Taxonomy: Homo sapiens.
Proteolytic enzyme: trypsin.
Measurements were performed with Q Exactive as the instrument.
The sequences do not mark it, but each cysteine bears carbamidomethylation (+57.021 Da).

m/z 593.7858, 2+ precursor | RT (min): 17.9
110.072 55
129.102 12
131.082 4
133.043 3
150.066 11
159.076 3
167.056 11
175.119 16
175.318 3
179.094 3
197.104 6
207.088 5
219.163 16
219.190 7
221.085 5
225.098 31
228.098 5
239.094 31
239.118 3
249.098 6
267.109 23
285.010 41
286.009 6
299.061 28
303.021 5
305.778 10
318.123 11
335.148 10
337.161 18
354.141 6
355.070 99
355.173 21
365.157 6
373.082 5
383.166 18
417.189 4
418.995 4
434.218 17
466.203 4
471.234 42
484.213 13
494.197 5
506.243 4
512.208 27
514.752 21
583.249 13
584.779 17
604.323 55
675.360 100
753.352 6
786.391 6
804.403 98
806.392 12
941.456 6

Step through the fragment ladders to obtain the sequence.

Precursor at m/z 593.7858 and 2+, hence neutral mass 1185.557 Da.

Beginning at water plus a proton (19.018), read the y ions from the C-terminus:
y1 175.119: +156.101 = R
y2 335.148: +160.029 = C(+57.02)
y3 434.218: +99.070 = V
y5 604.323: +170.105 = maybe A + V, or G + L/I; order not shown
y6 675.360: +71.037 = A
y7 804.403: +129.043 = E
y8 941.456: +137.053 = H
From the final y ion to the full peptide (MH+): 245.11 = a gap (residues unknown)

Take a proton (1.007) as the start and read the b series from the N-terminus:
b2 159.076: +158.069 = maybe A + S, or G + T; order not shown
b4 383.166: +224.090 = maybe H + S; order not shown
b5 512.208: +129.042 = E
b6 583.249: +71.041 = A
b8 753.352: +170.103 = maybe A + V, or G + L/I; order not shown
How far from the last b ion to MH+ minus water? 415.20 = a gap (residues unknown)

From b 159.076, y 941.456 and the neutral mass: 87.04 = S

What the steps support is (158.069 Da)SHEA(170.103 Da)VCR; they leave the rest open.

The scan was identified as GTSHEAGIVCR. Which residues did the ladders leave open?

Gap 158.069 -> GT (158.069)
Gap 170.103 -> GI (170.106)
Whole peptide: calculated 1185.556 Da, measured 1185.557.

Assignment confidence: 99%
Peak labels: 110.072 [H immonium]; 131.082 [a2]; 133.043 [C(cam) immonium]; 159.076 [b2]; 175.119 [y1]; 197.104 [int(SH-CO)]; 207.088 [int(SH-H2O)]; 225.098 [int(SH)]; 228.098 [b3-H2O]; 249.098 [int(HE-H2O)]; 267.109 [int(HE)]; 318.123 [y2-NH3]; 335.148 [y2]; 354.141 [int(SHE)]; 355.173 [a4]; 365.157 [b4-H2O]; 383.166 [b4]; 417.189 [y3-NH3]; 434.218 [y3]; 471.234 [y8++]; 484.213 [a5]; 494.197 [b5-H2O]; 512.208 [b5]; 514.752 [y9++]; 583.249 [b6]; 584.779 [parent-H2O++]; 604.323 [y5]; 675.360 [y6]; 753.352 [b8]; 786.391 [y7-H2O]; 804.403 [y7]; 941.456 [y8]